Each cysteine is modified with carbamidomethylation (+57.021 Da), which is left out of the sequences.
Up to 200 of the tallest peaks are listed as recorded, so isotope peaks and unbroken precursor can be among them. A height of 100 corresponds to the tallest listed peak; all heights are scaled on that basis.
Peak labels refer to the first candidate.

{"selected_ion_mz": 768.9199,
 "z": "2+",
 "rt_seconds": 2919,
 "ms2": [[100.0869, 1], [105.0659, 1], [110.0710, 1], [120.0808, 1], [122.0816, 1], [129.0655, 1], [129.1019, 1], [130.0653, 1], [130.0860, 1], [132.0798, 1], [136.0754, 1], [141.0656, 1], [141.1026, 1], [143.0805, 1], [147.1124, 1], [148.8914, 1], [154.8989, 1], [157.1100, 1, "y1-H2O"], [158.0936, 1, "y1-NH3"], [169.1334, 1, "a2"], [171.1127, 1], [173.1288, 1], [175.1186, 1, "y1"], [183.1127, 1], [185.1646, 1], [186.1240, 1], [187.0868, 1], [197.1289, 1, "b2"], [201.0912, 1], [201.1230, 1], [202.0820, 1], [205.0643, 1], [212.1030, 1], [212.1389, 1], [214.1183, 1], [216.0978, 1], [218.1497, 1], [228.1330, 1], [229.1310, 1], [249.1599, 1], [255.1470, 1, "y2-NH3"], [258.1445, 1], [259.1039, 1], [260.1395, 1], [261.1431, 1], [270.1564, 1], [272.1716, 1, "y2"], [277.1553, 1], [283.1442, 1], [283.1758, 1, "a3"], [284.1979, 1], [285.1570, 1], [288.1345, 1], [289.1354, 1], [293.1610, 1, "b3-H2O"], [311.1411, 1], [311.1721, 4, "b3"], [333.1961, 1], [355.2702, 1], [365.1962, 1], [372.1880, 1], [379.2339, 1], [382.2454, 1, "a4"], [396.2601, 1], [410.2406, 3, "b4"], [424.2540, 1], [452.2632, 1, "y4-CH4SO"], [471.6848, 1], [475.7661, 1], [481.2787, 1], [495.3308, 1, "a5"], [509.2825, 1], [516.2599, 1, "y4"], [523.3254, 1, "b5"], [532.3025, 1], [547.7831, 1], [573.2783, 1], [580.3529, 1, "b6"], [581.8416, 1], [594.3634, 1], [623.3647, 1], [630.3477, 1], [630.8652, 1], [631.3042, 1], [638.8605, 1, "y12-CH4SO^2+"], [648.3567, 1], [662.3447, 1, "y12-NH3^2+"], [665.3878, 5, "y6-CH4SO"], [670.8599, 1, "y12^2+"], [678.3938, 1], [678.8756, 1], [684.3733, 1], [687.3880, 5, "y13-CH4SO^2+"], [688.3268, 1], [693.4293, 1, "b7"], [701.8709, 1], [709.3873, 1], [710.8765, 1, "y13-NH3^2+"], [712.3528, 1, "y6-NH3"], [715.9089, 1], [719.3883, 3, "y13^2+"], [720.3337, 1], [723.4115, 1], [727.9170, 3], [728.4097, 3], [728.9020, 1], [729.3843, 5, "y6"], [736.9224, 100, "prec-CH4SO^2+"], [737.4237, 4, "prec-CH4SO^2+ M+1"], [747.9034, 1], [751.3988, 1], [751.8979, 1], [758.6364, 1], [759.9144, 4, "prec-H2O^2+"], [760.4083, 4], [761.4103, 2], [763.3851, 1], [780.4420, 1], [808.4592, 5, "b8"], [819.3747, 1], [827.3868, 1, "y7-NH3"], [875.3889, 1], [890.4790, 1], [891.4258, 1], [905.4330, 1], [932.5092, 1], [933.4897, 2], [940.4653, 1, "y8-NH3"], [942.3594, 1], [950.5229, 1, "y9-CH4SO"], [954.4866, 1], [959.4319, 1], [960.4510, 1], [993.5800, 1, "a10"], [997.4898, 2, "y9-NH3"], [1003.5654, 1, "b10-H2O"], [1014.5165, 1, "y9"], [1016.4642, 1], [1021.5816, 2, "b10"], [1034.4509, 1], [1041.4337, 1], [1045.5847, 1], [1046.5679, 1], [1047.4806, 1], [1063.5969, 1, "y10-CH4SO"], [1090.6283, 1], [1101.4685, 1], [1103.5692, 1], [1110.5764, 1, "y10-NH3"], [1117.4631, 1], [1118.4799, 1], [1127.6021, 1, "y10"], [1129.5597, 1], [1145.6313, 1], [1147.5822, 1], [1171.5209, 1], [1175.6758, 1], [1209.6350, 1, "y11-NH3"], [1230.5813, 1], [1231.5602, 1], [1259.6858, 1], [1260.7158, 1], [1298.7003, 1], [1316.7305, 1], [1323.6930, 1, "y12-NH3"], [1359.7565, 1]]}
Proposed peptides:
#1 VPNVIGLDGRPM(ox)PR (prob. 90%)
Theoretical neutral mass: 1535.8242 Da
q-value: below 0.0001
Species: Pisum sativum
Measured neutral mass: 1535.825 Da
Order not shown by the fragments: G9-R10, P11-M12

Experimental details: In terms of species, the sample is from Lathyrus oleraceus. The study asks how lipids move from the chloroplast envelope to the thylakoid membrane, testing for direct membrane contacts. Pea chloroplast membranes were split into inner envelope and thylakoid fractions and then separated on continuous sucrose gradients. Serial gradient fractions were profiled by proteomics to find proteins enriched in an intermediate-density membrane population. Recorded for this sample: material: chloroplast membrane fraction; extract: sucrose gradient membrane fraction, in-gel tryptic digest. Protease for the digest: trypsin. The data come from Orbitrap Eclipse.